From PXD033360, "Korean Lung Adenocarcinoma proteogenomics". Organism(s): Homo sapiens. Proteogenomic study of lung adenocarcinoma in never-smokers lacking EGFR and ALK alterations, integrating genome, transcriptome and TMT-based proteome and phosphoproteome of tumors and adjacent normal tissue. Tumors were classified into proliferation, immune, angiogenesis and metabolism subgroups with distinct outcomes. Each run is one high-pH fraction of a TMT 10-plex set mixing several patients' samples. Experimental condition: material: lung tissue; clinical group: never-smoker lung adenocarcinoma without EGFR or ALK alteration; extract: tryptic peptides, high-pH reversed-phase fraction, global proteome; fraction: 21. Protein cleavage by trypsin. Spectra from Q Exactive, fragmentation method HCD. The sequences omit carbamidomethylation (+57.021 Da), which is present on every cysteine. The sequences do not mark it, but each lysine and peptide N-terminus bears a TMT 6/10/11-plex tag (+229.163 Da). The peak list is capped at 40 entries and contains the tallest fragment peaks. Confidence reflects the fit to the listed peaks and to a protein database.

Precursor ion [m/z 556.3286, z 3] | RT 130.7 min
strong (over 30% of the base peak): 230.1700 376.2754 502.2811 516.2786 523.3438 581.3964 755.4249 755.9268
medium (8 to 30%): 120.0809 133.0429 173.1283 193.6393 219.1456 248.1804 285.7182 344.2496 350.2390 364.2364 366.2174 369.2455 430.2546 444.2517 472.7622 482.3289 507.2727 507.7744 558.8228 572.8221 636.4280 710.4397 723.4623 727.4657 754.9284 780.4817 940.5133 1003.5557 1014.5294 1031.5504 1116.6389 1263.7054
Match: RLVECGSLFK
Confidence: confident, 99%
Mods: only the fixed ones
Monoisotopic mass: 1665.9642 Da
Mass error: -0.1 ppm
Intensity explained: 69%
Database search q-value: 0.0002
From protein: Plexin-B2 (PLXNB2, O15031)
Position in protein: 108-117
Neutral mass: 1665.964 Da
Ion assignments:
523.3438 y2
376.2754 y1
230.1700 whole tag
516.2786 b7++
581.3964 b3-NH3
710.4397 b4-NH3
482.3289 b2-NH3
120.0809 imm F
636.4280 y3
364.2364 b4++
472.7622 b6++
1031.5504 b7
780.4817 y5
1003.5557 a7
133.0429 imm C(cam)
444.2517 b5++
507.7744 b7-H2O++ iso1
1014.5294 b7-NH3
193.6393 b1++
723.4623 y4
727.4657 b4
1263.7054 y9-H2O
940.5133 y6
572.8221 b8++
507.2727 b7-H2O++